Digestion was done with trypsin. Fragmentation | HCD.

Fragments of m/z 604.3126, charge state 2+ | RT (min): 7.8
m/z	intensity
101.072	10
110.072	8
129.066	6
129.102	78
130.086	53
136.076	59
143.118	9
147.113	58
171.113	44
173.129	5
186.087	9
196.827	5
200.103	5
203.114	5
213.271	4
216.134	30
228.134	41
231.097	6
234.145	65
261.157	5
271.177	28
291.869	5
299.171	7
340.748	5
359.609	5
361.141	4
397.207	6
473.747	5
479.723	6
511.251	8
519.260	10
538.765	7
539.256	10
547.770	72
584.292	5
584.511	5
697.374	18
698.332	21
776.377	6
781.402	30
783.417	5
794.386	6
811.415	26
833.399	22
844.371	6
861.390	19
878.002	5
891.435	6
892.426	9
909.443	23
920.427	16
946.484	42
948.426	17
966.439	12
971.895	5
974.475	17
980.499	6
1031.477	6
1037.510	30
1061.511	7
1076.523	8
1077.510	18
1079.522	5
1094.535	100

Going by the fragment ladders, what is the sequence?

The neutral mass of the precursor (m/z 604.3126, 2+) is 1206.611 Da.

The y ladder begins at 19.018 (water plus a proton) and is read from the C-terminus:
y1 147.113: +128.095 = K
y2 234.145: +87.032 = S
y3 397.207: +163.062 = Y
y4 511.251: +114.044 = N
y6 781.402: +270.151 = possibly N + R
y8 980.499: +199.097 = possibly A + Q
y9 1037.510: +57.011 = G
y10 1094.535: +57.025 = G
From the last y ion to the whole peptide (MH+): 113.08 = L/I

b series, N-terminal residue first, counted from a proton (1.007):
b2 171.113: +170.106 = possibly A + V, or G + L/I
b3 228.134: +57.021 = G
b4 299.171: +71.037 = A
b(n) 697.374: +398.203 = residues left unassigned
b(n) 811.415: +114.041 = N
b(n) 974.475: +163.060 = Y
b(n) 1061.511: +87.036 = S
Spacing between the final b ion and MH+ minus water: 128.10 = K

Joining the ladders at b 299.171 and y 781.402: 128.05 = Q

Partial sequence: LGGAQ[270.151 Da]NYSK. Mass does not tell L from I, so L stands for either.

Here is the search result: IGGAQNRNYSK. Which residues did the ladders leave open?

- NR: calculated 270.144, observed 270.151
Its calculated mass is 1206.611 Da, and the precursor gives 1206.611.

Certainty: 99%
Fragment ions: 101.072 imm Q, 129.066 internal-GA, 129.102 y1-18, 130.086 y1-17, 136.076 imm Y, 143.118 a2, 147.113 y1, 171.113 b2, 186.087 internal-GGA, 200.103 internal-AQ, 216.134 y2-18, 228.134 b3, 234.145 y2, 271.177 a4, 299.171 b4, 397.207 y3, 511.251 y4, 519.260 y9^2+, 538.765 y10-18^2+, 539.256 y10-17^2+, 547.770 y10^2+, 697.374 b7, 781.402 y6, 783.417 a8, 794.386 b8-17, 811.415 b8, 891.435 y7-18, 892.426 y7-17, 946.484 a9, 974.475 b9, 980.499 y8, 1037.510 y9, 1061.511 b10, 1076.523 y10-18, 1077.510 y10-17, 1094.535 y10